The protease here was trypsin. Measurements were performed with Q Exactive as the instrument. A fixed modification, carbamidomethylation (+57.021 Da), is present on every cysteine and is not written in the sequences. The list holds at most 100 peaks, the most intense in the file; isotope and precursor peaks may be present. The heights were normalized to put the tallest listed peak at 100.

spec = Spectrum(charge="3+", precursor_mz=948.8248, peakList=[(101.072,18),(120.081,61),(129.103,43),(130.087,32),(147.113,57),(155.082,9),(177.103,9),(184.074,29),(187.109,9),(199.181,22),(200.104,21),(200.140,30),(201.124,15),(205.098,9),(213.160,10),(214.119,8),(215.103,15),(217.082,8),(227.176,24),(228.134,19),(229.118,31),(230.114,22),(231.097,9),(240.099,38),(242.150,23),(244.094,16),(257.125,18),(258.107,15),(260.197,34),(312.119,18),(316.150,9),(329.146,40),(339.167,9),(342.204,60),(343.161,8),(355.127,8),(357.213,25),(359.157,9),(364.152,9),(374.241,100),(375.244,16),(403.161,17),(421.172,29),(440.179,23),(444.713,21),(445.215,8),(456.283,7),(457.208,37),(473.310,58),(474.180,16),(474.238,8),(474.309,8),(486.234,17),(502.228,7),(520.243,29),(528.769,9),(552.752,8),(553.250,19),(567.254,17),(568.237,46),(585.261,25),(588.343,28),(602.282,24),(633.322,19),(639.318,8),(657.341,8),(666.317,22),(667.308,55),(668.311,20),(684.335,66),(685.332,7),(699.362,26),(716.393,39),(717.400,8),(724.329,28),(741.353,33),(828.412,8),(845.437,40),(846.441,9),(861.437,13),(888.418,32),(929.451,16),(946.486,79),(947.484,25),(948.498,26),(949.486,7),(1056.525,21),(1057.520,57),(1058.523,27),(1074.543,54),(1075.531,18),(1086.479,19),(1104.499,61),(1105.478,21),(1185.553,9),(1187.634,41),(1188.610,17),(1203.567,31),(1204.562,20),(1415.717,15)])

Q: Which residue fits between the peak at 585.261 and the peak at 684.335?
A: For a gap of 99.074, the match is valine (V), with residue mass 99.068.

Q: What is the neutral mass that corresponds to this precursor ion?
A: Applying (m/z − 1.00728) × 3 yields 2843.453 Da.

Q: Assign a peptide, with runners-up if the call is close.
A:
* QAEQQVGFTDVLLDLLQTEQDVNLK: 0.99

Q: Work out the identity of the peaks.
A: y1 at 147.11, y2 at 260.20, y3 at 374.24, y4 at 473.31, y5 at 588.34, y6 at 716.39, y7 at 845.44, y8 at 946.49, y9 at 1074.54, y10 at 1187.63, b2 at 200.10, b3 at 329.15, b4 at 457.21, b5 at 585.26, b6 at 684.34, b7 at 741.35, b8 at 888.42, b10 at 1104.50, b11 at 1203.57, y1-H2O at 129.10, y1-NH3 at 130.09, y3-NH3 at 357.21, y4-NH3 at 456.28, y6-NH3 at 699.36, y7-NH3 at 828.41, y8-NH3 at 929.45, y9-H2O at 1056.53, y9-NH3 at 1057.52, y9-H2O++ at 528.77, b3-NH3 at 312.12, b4-NH3 at 440.18, b5-H2O at 567.25, b5-NH3 at 568.24, b6-H2O at 666.32, b6-NH3 at 667.31, b7-NH3 at 724.33, b10-H2O at 1086.48, b11-H2O at 1185.55, a1 at 101.07, int GF-CO at 177.10, int DV-CO at 187.11, int LL-CO at 199.18, int QV-CO at 200.14, int LD-CO at 201.12, int GF at 205.10, int VL at 213.16, int VN at 214.12, int DV at 215.10, int TD at 217.08, int LL at 227.18, int QV at 228.13, int LD at 229.12, int QT at 230.11, int TE at 231.10, int EQ-H2O at 240.10, int LQ at 242.15, int QD at 244.09, int QQ at 257.13, int EQ at 258.11, int TDV at 316.15, int LLD at 342.20, int QDV at 343.16, int QTE at 359.16, int FTD at 364.15, int GFTD at 421.17, int TEQD at 474.18, immonium F at 120.08, y3 M+1 at 375.24, y4 M+1 at 474.31, b6-NH3 M+1 at 668.31, b6 M+1 at 685.33, y6 M+1 at 717.40, y7 M+1 at 846.44, y8 M+1 at 947.48, y9-NH3 M+1 at 1058.52, b11 M+1 at 1204.56

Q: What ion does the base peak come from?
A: That peak, m/z 374.241, is y3: the last 3 residues (NLK), charge 1+.

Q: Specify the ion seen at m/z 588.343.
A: Ion: y5. m/z: 588.343. Corresponds to the last 5 residues (DVNLK), charge 1+.

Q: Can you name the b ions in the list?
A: b2, b3, b4, b5, b6, b7, b8, b10 and b11.